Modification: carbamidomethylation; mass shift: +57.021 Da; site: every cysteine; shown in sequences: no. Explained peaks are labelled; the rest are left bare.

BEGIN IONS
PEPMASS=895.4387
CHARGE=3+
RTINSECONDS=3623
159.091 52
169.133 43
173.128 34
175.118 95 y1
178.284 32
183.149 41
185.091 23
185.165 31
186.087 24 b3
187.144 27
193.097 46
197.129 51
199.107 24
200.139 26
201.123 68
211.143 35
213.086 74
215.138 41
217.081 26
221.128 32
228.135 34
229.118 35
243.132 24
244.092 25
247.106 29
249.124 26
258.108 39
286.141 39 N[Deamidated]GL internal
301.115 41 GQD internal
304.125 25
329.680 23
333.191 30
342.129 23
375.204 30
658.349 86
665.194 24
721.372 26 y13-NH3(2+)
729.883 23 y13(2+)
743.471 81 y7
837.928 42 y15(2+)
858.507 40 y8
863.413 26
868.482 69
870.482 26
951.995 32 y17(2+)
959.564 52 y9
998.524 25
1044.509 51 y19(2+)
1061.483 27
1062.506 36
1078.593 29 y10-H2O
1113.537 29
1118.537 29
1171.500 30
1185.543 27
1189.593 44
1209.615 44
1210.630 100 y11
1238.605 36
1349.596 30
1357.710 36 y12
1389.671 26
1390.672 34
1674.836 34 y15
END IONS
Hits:
#1 GAGYTFGQDISETFNHTN[Deamidated]GLTLIAR (confidence 90%)
Mods: deamidation on N18; Chemical formula: C118H178N32O40; Mass error: +2.4 ppm; Explained intensity: 31%; Bonds covered: 11 of 24; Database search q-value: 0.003; Observed mass: 2683.294 Da

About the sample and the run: Sample details: organism: Meandrina meandrites; material: coral nubbin (tissue with skeleton). The digest was prepared with trypsin. The mass spectrometer was Orbitrap Fusion Lumos.